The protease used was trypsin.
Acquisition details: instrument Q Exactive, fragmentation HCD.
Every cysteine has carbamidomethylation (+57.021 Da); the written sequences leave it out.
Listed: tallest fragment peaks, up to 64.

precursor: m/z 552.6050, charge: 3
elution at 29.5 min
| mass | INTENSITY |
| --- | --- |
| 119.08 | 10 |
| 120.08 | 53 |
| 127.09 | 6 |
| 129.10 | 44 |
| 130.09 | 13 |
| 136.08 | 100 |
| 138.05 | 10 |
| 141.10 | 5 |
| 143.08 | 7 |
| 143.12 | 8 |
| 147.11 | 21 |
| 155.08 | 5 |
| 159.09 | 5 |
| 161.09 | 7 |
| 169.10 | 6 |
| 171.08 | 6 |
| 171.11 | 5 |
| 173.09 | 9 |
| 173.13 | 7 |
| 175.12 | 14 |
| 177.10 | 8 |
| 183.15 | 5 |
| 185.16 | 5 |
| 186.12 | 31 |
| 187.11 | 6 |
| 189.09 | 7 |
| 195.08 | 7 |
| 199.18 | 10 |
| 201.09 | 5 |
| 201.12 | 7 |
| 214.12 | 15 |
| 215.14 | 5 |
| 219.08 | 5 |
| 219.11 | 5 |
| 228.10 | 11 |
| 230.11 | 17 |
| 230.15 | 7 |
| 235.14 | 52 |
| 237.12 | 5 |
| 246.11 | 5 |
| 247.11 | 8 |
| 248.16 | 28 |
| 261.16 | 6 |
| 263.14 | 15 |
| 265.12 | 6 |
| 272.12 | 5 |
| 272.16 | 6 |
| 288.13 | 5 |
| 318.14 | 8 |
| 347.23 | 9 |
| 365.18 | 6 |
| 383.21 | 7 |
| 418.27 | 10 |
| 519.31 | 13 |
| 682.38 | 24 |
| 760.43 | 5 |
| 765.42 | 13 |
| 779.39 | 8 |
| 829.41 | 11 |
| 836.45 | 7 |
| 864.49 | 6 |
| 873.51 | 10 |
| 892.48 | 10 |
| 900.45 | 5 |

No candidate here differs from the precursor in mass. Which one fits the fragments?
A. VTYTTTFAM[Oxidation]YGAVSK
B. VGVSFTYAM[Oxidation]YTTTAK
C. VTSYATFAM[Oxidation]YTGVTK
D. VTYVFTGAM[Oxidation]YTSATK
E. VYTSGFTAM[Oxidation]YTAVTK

E - VYTSGFTAM[Oxidation]YTAVTK.

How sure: very strong
Fragment assignments:
- 147.11: y1
- 248.16: y2
- 347.23: y3
- 418.27: y4
- 519.31: y5
- 682.38: y6
- 829.41: y7
- 900.45: y8
- 263.14: b2
- 129.10: y1-H2O
- 130.09: y1-NH3
- 230.15: y2-H2O
- 201.12: y4-NH3++
- 765.42: y7-CH4SO
- 836.45: y8-CH4SO
- 235.14: a2
- 143.12: int. AV-CO
- 155.08: int. TA-H2O
- 161.09: int. TS-CO
- 171.08: int. TS-H2O
- 171.11: int. AV
- 173.09: int. TA
- 189.09: int. TS
- 219.08: int. AM[Oxidation]
- 228.10: int. TSG-H2O
- 237.12: int. YT-CO
- 246.11: int. TSG
- 247.11: int. YT-H2O
- 265.12: int. YT
- 272.16: int. TAV
- 120.08: imm F
- 136.08: imm Y